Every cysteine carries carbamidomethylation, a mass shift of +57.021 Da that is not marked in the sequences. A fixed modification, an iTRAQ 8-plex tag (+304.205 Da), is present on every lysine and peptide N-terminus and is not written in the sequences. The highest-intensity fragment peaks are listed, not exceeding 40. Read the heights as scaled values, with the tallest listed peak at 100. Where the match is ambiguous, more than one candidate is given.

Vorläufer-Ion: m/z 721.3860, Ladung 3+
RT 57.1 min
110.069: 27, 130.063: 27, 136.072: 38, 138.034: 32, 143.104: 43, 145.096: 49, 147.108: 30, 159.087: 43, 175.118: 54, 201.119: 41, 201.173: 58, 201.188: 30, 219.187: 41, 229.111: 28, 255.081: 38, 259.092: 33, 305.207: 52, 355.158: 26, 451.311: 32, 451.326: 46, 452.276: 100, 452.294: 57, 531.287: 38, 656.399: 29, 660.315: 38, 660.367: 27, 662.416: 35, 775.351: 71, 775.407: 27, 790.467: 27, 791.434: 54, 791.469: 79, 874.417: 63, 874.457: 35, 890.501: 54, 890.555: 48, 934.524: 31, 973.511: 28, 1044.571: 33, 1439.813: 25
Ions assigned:
- 175.118: y1
- 452.276: b1
- 531.287: y5
- 660.315: y6
- 662.416: b3
- 775.351: y7
- 791.469: b4
- 874.417: y8
- 973.511: y9
Peptide: FPLEVVEAVVN[+0.9840]EVGAER (prob. 90%)
Modified residues: deamidation on N11 | Formula: C90[13C]7H156N23[15N]O31 | Theoretical neutral mass: 2161.1574 Da | Mass error: -9.8 ppm | Intensity explained: 30% | Backbone bonds with an ion: 9 of 16 | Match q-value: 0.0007 | Order not fixed by the main ion series: P2-L3, V5-A8, V13-E16

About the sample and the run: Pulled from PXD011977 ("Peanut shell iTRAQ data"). Biological source: Arachis hypogaea. Conditions of this sample: run type: fraction series; material: shell; extract: high-pH reversed-phase peptide fraction; itraq channels: mixed treatment conditions. Protein digestion was performed with trypsin. For these measurements the instrument was TripleTOF 5600.